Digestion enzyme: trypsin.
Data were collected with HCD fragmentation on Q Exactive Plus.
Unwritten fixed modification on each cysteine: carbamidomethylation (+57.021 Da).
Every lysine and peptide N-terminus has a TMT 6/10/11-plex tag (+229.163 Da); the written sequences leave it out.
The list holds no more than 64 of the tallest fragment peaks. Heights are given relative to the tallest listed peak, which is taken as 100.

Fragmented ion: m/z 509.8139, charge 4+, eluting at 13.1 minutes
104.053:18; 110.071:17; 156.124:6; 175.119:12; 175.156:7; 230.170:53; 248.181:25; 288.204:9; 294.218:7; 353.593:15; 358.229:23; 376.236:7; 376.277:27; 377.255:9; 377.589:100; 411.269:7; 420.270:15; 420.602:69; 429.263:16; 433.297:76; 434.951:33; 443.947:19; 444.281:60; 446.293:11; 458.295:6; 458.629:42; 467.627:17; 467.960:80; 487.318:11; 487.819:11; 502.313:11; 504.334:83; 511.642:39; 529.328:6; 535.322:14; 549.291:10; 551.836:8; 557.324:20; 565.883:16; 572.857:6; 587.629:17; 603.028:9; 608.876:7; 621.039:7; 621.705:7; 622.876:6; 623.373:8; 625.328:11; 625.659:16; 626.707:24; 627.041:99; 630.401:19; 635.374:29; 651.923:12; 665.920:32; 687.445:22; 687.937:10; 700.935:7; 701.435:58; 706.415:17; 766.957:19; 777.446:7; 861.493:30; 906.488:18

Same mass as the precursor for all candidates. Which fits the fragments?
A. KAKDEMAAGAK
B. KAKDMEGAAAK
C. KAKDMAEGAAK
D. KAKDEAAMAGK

Result: D, KAKDEAAMAGK. Matches among the b and y ions: 11 for A, 5 for B, 5 for C and 19 for D.

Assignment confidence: 99%
Interpreted peaks: 104.05 [immonium M], 230.17 [intact tag], 294.22 [b1^2], 376.28 [y1], 377.59 [b4^3], 420.60 [b5^3], 433.30 [y2], 444.28 [b6^3], 467.96 [b7^3], 504.33 [y3], 511.64 [b8^3], 535.32 [b9^3], 565.88 [b4^2], 630.40 [b5^2], 635.37 [y4], 665.92 [b6^2], 701.44 [b7^2], 706.42 [y5], 766.96 [b8^2], 777.45 [y6], 906.49 [y7]